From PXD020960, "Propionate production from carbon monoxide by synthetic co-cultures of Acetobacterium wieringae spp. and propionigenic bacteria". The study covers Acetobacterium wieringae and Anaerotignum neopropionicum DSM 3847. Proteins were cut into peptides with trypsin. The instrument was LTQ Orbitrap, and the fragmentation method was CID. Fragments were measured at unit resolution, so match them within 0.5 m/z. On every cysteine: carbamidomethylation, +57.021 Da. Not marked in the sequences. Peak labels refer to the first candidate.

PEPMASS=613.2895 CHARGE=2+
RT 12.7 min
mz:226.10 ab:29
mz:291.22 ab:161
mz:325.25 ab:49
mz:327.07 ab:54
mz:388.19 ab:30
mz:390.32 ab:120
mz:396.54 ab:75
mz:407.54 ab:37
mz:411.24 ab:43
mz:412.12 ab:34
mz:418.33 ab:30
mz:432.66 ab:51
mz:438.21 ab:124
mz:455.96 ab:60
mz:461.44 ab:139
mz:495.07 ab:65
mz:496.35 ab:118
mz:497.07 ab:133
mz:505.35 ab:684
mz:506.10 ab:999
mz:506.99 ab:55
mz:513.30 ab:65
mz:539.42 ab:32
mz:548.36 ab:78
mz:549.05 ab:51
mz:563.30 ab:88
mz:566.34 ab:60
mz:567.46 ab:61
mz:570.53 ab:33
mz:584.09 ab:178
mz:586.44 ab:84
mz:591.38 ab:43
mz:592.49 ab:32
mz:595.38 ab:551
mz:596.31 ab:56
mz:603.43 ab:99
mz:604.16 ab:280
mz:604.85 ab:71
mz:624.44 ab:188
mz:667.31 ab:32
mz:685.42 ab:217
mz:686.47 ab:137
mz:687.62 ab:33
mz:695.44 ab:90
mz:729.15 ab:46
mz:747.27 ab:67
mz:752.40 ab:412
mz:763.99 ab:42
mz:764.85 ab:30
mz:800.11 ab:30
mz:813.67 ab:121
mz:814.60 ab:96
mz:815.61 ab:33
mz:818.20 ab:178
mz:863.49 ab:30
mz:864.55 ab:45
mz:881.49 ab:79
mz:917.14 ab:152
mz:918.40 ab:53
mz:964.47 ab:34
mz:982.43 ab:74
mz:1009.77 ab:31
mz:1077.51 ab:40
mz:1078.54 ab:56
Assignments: 291.22 is y3+ +GSK; 390.32 is y4+ +V; 461.44 is y5+ +A; 624.44 is y6+ +Y; 695.44 is y7+ +A; 752.40 is y8+ +G; 881.49 is y9+ +E; 863.49 is y9-H2O+; 864.55 is y9-NH3+; 1078.54 is y11-H2O+; 226.10 is b2-H2O+; 513.30 is b5-H2O+; 747.27 is b7-H2O+; 918.40 is b9-NH3+; 604.16 is parent-H2O++
Best candidate: ENTEGAYAVGSK (0.99)
Cleavages seen: 7 of 11
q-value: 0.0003